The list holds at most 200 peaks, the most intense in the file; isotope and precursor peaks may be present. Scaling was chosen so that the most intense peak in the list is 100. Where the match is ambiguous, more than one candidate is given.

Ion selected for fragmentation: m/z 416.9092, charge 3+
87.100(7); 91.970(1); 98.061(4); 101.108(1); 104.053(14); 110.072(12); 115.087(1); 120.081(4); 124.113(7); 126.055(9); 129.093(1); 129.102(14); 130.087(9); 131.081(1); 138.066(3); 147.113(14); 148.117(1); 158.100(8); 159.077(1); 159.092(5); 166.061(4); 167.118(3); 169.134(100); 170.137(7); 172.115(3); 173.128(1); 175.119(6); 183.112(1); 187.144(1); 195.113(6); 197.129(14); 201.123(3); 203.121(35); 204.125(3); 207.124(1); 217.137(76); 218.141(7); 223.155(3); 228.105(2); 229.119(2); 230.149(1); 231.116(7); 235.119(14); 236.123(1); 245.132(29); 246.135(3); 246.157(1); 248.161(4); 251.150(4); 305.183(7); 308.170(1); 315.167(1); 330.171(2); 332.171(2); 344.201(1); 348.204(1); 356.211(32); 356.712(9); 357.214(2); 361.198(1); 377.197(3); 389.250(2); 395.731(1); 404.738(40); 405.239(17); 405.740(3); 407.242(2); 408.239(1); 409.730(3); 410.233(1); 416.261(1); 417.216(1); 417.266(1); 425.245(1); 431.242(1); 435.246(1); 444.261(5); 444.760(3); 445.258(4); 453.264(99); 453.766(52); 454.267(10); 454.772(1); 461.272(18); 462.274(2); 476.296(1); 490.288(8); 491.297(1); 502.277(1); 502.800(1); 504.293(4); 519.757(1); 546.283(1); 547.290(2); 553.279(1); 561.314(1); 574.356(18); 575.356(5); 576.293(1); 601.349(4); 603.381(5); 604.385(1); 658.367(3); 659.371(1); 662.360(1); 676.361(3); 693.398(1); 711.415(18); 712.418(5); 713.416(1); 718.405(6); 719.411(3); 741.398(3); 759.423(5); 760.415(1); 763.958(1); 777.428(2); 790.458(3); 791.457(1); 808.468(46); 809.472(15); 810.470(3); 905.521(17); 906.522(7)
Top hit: IMVPPHIGVGTK
ID confidence: high
Modified residues: none
Monoisotopic mass: 1247.7060 Da
Intensity explained: 86%
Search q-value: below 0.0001
Source protein: Elongation factor P (efp, A1B2K8)
Order not shown by the fragments: I1-M2, G8-V9
Labelled peaks:
imm. K: 101.108
imm. M: 104.053
imm. H: 110.072
y1-H2O+: 129.102
y1-NH3+: 130.087
internal-GT-CO: 131.081
y1+: 147.113
y1+ isotope: 148.117
internal-GT: 159.077
internal-PP-CO: 167.118
internal-VP-CO: 169.134
internal-VP-CO isotope: 170.137
internal-PP: 195.113
internal-VP: 197.129
internal-MV-CO: 203.121
internal-MV-CO isotope: 204.125
internal-PH-CO: 207.124
a2+: 217.137
a2+ isotope: 218.141
internal-HI-CO: 223.155
y2-H2O+: 230.149
internal-MV: 231.116
internal-PH: 235.119
internal-PH isotope: 236.123
b2+: 245.132
b2+ isotope: 246.135
y2+: 248.161
internal-HI: 251.150
y3+: 305.183
internal-HIG: 308.170
internal-GVGT: 315.167
internal-PPH: 332.171
b3+: 344.201
internal-PHI: 348.204
y7++: 356.211
y7++ isotope: 356.712
y7++ 2nd isotope: 357.214
y8-H2O++: 395.731
y8++: 404.738
y8++ isotope: 405.239
y8++ 2nd isotope: 405.740
internal-HIGV: 407.242
internal-VPPH: 431.242
y9-H2O++: 444.261
y9-H2O++ isotope: 444.760
internal-PPHI: 445.258
y9++: 453.264
y9++ isotope: 453.766
y9++ 2nd isotope: 454.267
y9++ 3rd isotope: 454.772
y5+: 461.272
y5+ isotope: 462.274
internal-PPHIG: 502.277
y10++: 502.800
internal-PHIGV: 504.293
internal-PHIGVG: 561.314
y6+: 574.356
y6+ isotope: 575.356
internal-PPHIGV: 601.349
y7-H2O+: 693.398
y7+: 711.415
y7+ isotope: 712.418
y7+ 2nd isotope: 713.416
y8-H2O+: 790.458
y8-H2O+ isotope: 791.457
y8+: 808.468
y8+ isotope: 809.472
y8+ 2nd isotope: 810.470
y9+: 905.521
y9+ isotope: 906.522

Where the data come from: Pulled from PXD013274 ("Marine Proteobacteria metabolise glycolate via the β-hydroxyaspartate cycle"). Sample: Paracoccus denitrificans PD1222. Sample conditions: strain: PD1222; material: cells; time: mid-exponential phase; extract: SDS lysate, tryptic peptides (SP3). Proteins were subjected to digestion with trypsin. Spectra were acquired on Q Exactive.